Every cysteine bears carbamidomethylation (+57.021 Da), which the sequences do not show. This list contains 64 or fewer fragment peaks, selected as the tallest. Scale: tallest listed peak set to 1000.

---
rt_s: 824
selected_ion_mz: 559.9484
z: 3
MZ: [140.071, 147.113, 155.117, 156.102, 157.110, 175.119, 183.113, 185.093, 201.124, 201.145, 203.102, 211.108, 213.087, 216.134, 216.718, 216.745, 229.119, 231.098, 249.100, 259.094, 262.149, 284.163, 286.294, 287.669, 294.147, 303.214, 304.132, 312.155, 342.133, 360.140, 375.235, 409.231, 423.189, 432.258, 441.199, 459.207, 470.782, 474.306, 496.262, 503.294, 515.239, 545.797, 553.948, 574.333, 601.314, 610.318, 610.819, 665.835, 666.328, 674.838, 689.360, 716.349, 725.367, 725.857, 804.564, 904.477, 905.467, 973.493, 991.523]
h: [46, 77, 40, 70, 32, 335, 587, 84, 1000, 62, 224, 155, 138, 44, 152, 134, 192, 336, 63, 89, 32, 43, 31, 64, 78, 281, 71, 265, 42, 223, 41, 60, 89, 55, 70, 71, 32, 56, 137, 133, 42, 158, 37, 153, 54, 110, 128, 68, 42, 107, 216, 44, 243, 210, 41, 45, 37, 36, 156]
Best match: EVTEEVSSKDAAEKR
Match probability: 99%
Modified residues: none
Calculated monoisotopic mass: 1676.8217 Da
Error: +1.0 ppm
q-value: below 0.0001
What each peak is:
201.12 a2
231.10 int(TE)
175.12 y1
303.21 y2
312.16 b3-H2O
725.37 y13(2+)
203.10 int(TE-CO)
360.14 int(TEE)
689.36 y6
229.12 b2
545.80 y10(2+)
991.52 y9
211.11 b2-H2O
574.33 y5
213.09 int(TE-H2O)
496.26 y9(2+)
503.29 y4
610.82 y11(2+) isotope
610.32 y11(2+)
674.84 y12(2+)
259.09 int(EE)
459.21 b4
441.20 b4-H2O
665.84 y12-H2O(2+)
287.67 y5(2+)
409.23 y7(2+)
432.26 y3
601.31 y11-H2O(2+)
904.48 y8
216.13 int(SK)
342.13 int(TEE-H2O)
666.33 y12-NH3(2+)
553.95 p-H2O(3+)
157.11 y1-H2O

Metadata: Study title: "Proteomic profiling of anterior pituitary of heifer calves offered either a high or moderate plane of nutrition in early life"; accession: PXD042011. Source species: Bos taurus. The sample: material: anterior pituitary; time: 21 weeks of age. Proteolysis: trypsin. Measured on Q Exactive HF (HCD).